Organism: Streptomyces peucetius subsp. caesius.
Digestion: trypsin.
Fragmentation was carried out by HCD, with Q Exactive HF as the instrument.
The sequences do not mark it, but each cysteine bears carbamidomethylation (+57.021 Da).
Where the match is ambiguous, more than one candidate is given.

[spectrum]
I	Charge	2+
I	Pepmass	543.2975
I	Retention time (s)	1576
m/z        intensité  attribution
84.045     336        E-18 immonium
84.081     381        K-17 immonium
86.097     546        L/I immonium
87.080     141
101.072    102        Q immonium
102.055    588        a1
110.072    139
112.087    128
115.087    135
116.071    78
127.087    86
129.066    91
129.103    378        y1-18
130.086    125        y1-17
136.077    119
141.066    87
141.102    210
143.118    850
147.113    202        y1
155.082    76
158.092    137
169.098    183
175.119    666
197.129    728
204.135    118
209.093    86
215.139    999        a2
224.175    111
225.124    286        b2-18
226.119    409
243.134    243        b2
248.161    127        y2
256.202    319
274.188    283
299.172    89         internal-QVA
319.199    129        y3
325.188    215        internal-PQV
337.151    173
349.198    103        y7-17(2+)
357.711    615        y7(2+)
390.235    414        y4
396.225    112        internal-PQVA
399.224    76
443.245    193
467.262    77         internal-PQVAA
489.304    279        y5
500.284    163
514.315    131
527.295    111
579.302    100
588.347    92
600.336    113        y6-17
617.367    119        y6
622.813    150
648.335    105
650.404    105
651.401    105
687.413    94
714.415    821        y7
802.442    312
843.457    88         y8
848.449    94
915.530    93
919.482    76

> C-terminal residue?
Lysine, K.

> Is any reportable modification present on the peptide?
No modification to report.

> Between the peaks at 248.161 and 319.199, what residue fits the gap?
With a residue mass of 71.037, alanine (A) matches the gap of 71.038.

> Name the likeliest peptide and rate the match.
1. ELEPQVAATK: 99%